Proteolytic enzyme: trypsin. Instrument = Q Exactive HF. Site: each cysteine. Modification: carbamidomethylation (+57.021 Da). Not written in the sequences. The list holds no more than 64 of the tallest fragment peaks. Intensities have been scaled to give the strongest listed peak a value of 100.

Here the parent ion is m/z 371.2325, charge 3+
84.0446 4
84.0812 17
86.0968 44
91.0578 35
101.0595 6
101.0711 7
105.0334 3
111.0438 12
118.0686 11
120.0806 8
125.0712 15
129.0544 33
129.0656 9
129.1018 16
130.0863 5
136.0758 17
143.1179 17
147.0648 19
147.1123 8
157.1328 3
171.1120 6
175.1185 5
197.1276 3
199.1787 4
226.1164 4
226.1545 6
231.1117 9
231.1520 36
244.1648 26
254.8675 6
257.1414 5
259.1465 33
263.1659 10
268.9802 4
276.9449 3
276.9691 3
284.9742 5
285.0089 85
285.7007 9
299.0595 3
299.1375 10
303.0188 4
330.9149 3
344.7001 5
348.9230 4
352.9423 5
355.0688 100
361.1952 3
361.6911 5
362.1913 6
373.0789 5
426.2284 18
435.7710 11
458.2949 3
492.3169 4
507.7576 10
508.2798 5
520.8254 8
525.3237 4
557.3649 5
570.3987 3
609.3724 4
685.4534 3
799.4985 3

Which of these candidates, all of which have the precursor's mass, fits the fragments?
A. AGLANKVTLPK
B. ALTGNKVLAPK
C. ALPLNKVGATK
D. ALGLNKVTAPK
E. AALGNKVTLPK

Candidate A: AGLANKVTLPK. Matched b and y ions per candidate: 10 for A, 3 for B, 2 for C, 4 for D and 7 for E.

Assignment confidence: 99%
Fragment assignments:
84.0812 Imm-K-NH3
86.0968 Imm-L/I
101.0711 a2
129.0656 b2
129.1018 y1-H2O
130.0863 y1-NH3
147.1123 y1
226.1545 y2-H2O
244.1648 y2
435.7710 y8++
458.2949 y4
492.3169 y9++
520.8254 y10++
557.3649 y5
685.4534 y6
799.4985 y7